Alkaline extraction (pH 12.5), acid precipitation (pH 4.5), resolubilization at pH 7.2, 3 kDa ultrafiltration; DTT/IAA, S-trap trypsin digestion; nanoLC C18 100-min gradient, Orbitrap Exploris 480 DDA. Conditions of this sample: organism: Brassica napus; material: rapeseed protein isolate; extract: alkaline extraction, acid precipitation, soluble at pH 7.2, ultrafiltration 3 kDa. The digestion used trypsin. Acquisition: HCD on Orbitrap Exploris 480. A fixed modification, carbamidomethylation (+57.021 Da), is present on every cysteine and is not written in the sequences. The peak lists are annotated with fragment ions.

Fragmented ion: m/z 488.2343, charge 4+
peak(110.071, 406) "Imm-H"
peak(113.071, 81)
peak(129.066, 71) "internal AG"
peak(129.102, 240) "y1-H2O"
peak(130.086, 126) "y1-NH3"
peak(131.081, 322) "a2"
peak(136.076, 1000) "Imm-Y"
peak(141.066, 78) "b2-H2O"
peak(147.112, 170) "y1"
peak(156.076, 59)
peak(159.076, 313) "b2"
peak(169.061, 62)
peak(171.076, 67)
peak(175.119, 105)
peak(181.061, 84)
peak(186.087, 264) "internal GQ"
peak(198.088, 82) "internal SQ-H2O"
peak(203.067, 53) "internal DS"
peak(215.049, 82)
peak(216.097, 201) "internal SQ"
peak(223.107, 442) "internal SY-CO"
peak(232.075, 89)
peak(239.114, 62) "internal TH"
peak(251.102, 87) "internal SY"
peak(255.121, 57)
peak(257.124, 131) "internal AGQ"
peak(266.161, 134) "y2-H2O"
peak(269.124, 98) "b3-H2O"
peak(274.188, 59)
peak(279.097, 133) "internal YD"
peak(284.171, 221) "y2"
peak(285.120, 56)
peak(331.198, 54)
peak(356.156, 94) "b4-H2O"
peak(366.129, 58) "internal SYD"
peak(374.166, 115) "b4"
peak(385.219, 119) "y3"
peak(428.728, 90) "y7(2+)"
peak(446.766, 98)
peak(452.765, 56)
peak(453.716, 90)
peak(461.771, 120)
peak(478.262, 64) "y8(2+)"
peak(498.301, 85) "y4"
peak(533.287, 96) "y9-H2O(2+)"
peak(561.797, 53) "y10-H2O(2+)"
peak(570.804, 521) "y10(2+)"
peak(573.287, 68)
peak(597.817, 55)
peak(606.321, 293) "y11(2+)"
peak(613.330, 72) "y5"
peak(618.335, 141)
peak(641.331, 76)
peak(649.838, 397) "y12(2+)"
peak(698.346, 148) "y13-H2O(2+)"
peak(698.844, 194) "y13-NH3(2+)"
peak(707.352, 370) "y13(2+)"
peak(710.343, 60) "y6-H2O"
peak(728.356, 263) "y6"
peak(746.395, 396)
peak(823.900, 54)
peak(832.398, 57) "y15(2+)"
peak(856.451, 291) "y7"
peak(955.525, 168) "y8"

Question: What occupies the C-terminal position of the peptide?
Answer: K = lysine.

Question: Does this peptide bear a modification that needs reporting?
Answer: None.

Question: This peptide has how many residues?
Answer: Its length is 18 residues.

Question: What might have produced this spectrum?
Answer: ASQSYDSAGQVKDDLTHK (very strong)

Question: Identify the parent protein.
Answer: (rape) hypothetical protein (BnaAnng35040D, A0A078JTB5, Brassica napus), residues 117 to 134 (not unique: other genes encoding it, 1).

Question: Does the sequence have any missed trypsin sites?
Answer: Missed cleavages: 1; C-terminal to K12.